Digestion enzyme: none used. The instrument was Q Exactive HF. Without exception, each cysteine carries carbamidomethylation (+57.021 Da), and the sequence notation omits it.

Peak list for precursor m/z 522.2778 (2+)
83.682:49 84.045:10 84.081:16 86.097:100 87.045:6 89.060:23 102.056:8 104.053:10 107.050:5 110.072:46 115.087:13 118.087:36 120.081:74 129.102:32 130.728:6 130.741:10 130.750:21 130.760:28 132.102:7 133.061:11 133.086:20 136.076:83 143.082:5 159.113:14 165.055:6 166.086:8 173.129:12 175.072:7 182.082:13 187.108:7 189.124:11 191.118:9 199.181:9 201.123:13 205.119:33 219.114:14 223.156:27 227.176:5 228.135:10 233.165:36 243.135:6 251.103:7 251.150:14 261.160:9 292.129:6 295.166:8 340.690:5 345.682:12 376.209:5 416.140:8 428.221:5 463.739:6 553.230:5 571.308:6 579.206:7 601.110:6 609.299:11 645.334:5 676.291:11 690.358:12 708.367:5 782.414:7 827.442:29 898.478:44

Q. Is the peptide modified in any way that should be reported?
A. Nope.

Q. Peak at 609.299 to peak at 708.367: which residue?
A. For a gap of 99.068, the match is valine (V), with residue mass 99.068.

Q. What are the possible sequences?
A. HIDDKVFAV
P(correct): 0.95
Competing matches: none close

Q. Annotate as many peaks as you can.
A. y1 118.087 | y2 189.124 | b2 251.150 | b5 609.299 | b6 708.367 | b7++ 428.221 | b8++ 463.739 | b6-H2O 690.358 | b6-H2O++ 345.682 | a2 223.156 | K-NH3 immonium 84.081 | L/I immonium 86.097 | H immonium 110.072 | F immonium 120.081

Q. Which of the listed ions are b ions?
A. b2, b5, b6, b7 and b8.

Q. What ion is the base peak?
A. At m/z 86.097 the ion is L/I immonium, which denotes the immonium ion of leucine or isoleucine.

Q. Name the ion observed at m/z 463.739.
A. At m/z 463.739 the ion is b8++, which denotes the first 8 residues (HIDDKVFA), charge 2+.